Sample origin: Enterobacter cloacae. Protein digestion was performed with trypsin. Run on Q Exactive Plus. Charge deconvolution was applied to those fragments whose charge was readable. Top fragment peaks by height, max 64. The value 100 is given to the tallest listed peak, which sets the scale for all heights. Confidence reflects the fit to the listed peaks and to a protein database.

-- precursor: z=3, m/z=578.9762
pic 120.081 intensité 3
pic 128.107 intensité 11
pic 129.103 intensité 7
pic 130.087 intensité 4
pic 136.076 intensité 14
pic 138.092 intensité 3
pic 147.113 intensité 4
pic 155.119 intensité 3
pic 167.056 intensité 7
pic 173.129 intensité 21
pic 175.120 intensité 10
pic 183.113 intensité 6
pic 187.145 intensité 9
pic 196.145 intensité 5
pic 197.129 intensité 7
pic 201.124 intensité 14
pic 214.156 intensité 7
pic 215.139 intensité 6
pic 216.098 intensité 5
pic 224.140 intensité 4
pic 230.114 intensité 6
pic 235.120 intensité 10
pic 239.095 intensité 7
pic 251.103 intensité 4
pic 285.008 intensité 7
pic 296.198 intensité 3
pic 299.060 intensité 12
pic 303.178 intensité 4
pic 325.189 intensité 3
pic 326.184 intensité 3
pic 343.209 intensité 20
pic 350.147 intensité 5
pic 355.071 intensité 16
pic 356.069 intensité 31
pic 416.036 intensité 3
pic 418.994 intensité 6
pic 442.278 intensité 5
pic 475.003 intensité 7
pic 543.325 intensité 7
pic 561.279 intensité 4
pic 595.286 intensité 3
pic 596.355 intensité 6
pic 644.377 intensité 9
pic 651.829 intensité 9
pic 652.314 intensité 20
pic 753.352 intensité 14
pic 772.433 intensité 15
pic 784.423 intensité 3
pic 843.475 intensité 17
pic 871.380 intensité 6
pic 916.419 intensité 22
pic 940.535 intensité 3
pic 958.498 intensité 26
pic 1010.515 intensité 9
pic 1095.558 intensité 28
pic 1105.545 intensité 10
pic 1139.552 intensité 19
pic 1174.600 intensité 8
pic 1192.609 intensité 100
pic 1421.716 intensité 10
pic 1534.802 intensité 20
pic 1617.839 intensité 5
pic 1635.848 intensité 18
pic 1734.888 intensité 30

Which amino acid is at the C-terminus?
R (arginine).

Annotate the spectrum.
y1 175.12
y3 343.21
y4 442.28
y5 543.33
y6 644.38
y8 772.43
y9 843.48
y10 958.50
y11 1095.56
y14 1421.72
y15 1534.80
y16 1635.85
b2 201.12
b12 1192.61
y3-NH3 326.18
y13-H2O²⁺ 651.83
y16-H2O 1617.84
b2-H2O 183.11
b3-H2O 296.20
a2 173.13
internal TL-CO 187.15
internal VP 197.13
internal TL 215.14
internal TQ 230.11
internal PH 235.12
internal PHD 350.15

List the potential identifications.
- VTLTQPHDAGATTVPAR - almost certain, 99%

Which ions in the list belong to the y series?
y1, y3, y4, y5, y6, y8, y9, y10, y11, y14, y15 and y16.

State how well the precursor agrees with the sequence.
The theoretical m/z is 578.9760, which gives an error of +0.4 ppm.

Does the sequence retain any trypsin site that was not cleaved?
None were missed.